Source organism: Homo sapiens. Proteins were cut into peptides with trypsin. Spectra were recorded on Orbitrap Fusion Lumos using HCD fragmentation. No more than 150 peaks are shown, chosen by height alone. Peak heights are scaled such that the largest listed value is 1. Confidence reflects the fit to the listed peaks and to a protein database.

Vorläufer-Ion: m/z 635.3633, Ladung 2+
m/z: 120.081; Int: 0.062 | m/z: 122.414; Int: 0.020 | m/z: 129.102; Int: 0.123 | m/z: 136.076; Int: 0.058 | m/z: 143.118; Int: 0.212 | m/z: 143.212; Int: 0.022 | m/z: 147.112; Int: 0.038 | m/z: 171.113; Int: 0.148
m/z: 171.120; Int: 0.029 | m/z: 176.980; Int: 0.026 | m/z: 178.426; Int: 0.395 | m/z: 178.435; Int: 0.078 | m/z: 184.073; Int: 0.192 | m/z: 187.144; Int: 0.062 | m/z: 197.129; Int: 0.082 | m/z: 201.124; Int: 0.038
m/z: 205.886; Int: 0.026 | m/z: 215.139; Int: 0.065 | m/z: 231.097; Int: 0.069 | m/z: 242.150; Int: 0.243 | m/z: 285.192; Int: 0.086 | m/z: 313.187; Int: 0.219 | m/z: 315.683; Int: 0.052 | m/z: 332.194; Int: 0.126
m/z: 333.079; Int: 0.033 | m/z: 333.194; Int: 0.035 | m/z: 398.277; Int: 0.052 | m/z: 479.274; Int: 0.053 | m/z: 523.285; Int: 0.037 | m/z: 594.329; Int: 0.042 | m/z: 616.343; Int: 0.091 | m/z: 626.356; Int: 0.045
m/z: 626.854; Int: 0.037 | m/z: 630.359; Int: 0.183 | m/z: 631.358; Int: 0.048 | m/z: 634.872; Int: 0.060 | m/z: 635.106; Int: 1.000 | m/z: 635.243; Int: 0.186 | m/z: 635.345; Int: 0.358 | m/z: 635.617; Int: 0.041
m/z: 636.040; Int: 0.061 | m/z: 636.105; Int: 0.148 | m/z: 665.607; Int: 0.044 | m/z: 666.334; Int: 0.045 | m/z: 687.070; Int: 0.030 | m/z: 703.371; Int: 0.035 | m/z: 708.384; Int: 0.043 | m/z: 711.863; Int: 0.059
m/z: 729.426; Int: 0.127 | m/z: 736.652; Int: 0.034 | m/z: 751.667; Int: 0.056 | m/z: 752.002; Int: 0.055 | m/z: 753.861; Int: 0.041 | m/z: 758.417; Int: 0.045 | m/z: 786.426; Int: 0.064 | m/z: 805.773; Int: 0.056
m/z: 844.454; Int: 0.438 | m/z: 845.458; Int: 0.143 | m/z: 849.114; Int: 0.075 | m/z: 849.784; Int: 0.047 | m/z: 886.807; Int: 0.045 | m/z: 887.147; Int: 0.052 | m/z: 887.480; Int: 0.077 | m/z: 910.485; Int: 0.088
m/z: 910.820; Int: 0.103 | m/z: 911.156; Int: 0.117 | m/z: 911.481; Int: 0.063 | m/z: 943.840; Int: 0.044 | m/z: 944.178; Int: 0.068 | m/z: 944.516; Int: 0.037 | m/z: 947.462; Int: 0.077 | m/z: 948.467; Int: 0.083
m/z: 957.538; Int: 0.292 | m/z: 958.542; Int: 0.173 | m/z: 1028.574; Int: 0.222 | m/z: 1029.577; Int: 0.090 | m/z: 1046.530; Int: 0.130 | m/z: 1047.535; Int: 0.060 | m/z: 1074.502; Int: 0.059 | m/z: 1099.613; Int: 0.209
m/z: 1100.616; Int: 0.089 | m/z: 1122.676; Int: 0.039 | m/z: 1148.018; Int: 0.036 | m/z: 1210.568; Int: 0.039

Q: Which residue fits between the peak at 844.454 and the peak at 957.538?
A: The residue matching the gap of 113.084 is leucine or isoleucine (L/I), residue mass 113.084.

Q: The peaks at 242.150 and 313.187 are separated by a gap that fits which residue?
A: The residue mass of alanine (A) is 71.037, which matches the gap of 71.037.

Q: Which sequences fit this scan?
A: {"GIAALDLNAVANK": "99%"}

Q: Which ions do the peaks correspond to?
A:
| m/z | ion |
|---|---|
| 129.102 | y1-H2O |
| 143.118 | a2 |
| 147.112 | y1 |
| 171.113 | b2 |
| 242.150 | b3 |
| 285.192 | a4 |
| 313.187 | b4 |
| 332.194 | y3 |
| 333.194 | y3 isotope |
| 479.274 | y9++ |
| 523.285 | b6-H2O |
| 616.343 | y6 |
| 626.356 | precursor-H2O++ |
| 626.854 | precursor-H2O++ isotope |
| 729.426 | y7 |
| 844.454 | y8 |
| 845.458 | y8 isotope |
| 957.538 | y9 |
| 958.542 | y9 isotope |
| 1028.574 | y10 |
| 1029.577 | y10 isotope |
| 1099.613 | y11 |
| 1100.616 | y11 isotope |

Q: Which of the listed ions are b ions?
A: b2, b3 and b4.

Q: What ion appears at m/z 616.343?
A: At m/z 616.343: y6, corresponding to the last 6 residues (NAVANK), charge 1+.